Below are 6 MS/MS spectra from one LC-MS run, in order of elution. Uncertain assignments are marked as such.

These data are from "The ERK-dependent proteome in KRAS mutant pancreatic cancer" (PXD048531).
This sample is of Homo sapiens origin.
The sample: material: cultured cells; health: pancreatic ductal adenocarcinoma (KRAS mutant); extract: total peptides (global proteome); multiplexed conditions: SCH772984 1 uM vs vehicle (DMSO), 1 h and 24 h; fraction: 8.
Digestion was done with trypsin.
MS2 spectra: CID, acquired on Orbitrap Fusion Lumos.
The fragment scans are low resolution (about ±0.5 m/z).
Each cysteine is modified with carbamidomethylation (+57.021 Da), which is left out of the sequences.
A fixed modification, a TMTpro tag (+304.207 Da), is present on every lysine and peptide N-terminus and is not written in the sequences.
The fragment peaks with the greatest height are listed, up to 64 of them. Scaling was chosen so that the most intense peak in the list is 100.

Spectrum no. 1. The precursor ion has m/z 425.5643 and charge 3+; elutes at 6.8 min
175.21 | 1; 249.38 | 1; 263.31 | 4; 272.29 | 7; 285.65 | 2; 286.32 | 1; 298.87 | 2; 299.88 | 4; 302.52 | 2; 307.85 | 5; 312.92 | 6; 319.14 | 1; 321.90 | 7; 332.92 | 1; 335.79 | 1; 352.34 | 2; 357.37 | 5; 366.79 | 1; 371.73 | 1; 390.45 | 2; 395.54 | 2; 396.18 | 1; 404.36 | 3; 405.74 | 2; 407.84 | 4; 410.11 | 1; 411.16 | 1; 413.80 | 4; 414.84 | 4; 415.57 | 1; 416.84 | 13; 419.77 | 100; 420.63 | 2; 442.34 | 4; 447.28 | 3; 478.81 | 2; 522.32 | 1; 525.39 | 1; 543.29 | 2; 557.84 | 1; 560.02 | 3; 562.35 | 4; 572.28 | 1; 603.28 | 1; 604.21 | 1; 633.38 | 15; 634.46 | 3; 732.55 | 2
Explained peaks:
m/z 272.29: b2++
m/z 321.90: b3++
m/z 357.37: b4++
m/z 416.84: y8++
m/z 419.77: precursor-H2O+++
m/z 442.34: b1+
m/z 447.28: y4+
m/z 562.35: y5+
m/z 633.38: y6+
m/z 634.46: y6+ isotope
Peptide: HTVADQSGR
Certainty: confident

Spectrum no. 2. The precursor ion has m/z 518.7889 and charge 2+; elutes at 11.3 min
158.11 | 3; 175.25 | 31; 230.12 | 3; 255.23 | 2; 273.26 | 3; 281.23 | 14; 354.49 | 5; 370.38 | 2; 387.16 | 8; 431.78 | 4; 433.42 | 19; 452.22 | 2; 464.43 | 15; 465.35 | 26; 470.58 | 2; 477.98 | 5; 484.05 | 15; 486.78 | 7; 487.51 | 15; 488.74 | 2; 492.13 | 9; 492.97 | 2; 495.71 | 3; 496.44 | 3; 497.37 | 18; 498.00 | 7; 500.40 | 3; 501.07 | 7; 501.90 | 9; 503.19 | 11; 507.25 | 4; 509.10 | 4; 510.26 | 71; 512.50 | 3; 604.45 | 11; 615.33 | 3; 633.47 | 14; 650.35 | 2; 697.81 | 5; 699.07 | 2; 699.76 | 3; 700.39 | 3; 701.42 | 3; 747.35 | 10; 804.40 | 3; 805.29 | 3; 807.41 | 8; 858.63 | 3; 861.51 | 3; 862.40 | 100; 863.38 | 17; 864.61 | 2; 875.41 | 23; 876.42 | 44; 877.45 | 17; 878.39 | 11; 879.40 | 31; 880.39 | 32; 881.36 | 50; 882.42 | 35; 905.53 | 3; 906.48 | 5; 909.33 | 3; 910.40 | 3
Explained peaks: none
Peptide: unidentified

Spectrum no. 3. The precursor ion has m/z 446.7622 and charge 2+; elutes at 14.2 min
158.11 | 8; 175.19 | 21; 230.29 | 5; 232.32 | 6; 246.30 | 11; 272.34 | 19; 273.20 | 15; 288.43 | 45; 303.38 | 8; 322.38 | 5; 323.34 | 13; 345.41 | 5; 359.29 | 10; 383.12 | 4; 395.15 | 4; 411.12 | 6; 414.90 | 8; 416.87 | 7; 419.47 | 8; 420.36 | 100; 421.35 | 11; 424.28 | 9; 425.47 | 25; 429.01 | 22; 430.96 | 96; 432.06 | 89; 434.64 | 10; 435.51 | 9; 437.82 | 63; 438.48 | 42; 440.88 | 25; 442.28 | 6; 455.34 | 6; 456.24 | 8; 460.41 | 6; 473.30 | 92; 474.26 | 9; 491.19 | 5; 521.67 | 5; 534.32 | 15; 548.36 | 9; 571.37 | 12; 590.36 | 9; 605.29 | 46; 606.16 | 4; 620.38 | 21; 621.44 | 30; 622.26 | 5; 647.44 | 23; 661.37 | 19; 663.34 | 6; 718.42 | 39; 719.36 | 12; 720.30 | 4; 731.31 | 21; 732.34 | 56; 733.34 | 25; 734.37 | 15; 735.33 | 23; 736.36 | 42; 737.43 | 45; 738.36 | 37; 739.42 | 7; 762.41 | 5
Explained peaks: none
Peptide: no confident match

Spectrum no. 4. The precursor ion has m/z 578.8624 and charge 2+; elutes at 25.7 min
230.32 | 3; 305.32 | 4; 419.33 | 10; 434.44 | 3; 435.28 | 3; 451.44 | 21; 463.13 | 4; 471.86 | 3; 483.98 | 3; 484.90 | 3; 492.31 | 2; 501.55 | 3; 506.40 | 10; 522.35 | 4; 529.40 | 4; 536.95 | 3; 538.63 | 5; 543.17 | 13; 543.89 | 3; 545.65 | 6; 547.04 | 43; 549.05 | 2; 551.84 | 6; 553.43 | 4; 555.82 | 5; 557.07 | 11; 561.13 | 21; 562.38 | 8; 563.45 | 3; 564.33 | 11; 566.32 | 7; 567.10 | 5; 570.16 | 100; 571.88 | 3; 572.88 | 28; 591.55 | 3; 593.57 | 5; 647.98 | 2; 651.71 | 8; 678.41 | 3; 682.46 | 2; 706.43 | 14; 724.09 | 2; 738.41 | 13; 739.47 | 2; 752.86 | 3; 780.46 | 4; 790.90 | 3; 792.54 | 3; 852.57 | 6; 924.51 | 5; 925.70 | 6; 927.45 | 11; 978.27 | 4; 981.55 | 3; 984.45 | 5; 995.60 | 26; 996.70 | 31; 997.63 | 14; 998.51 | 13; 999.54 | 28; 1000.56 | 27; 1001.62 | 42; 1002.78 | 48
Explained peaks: none
Peptide: no confident match

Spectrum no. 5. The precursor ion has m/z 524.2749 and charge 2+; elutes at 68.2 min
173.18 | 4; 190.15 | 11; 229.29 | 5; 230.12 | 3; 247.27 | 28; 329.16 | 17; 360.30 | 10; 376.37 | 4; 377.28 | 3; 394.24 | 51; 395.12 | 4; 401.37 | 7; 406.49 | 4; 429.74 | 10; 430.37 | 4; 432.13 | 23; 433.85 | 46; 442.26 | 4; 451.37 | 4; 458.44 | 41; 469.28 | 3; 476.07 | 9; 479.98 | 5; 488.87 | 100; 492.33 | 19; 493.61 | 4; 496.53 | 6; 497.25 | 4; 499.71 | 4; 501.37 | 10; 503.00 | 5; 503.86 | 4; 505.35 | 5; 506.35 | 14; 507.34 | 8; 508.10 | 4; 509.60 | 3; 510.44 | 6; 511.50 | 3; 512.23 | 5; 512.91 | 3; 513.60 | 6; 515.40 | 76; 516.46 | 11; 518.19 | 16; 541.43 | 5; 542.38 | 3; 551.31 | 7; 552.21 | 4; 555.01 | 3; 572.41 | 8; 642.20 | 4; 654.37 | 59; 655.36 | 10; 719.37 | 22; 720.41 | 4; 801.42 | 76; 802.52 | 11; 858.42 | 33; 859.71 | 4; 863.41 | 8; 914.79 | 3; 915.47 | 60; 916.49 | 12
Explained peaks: none
Peptide: no reliable match

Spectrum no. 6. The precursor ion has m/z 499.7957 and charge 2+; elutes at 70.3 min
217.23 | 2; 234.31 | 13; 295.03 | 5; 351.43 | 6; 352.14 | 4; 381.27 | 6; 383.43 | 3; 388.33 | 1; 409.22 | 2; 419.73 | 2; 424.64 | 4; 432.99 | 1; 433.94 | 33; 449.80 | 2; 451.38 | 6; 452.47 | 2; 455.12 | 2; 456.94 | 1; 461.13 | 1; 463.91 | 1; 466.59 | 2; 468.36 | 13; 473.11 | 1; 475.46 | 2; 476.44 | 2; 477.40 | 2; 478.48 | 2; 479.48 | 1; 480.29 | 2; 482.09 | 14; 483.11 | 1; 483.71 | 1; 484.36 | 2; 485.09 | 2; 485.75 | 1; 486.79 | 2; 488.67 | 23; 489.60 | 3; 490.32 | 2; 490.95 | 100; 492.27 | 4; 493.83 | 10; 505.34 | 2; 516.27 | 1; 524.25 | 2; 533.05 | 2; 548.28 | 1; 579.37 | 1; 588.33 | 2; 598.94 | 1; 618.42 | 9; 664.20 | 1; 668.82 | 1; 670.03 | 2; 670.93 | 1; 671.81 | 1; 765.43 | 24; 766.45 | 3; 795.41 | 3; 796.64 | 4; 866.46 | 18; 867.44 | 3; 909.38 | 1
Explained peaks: none
Peptide: no peptide assigned